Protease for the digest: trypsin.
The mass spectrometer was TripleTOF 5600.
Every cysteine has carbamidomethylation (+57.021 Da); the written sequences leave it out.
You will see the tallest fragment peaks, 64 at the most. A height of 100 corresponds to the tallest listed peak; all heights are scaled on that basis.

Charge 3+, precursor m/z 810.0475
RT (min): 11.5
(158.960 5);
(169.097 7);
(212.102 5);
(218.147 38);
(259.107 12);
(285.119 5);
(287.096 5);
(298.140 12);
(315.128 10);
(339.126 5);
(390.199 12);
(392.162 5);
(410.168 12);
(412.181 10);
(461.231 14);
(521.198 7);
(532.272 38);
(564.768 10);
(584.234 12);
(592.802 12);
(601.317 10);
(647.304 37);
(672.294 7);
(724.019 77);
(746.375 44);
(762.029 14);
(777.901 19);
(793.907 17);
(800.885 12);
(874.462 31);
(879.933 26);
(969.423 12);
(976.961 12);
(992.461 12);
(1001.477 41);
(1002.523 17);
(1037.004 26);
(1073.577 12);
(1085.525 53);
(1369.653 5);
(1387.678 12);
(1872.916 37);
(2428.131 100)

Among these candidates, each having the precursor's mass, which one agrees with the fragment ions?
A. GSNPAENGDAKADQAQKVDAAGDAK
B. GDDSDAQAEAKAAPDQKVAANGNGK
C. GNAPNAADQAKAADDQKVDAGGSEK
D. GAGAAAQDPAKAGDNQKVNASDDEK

GSNPAENGDAKADQAQKVDAAGDAK (A). The b and y ion matches total 18 for A, 0 for B, 0 for C and 0 for D.

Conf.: 99%
Interpreted peaks:
169.097 internal-PA
212.102 internal-NP
218.147 y2
259.107 b3
298.140 internal-PAE
315.128 internal-AEN
339.126 b4-NH3
390.199 y4
410.168 b5-NH3
412.181 internal-NPAE
461.231 y5
532.272 y6
584.234 internal-PAENGD
592.802 y12-NH3++
601.317 y12++
647.304 y7
724.019 y22+++
746.375 y8
762.029 y23+++
793.907 y16++
874.462 y9
879.933 y18++
992.461 y20-H2O++
1001.477 y20++
1002.523 y10
1037.004 y21++
1073.577 y11
1085.525 y22++
1369.653 y14-H2O
1387.678 y14
1872.916 y19
2428.131 p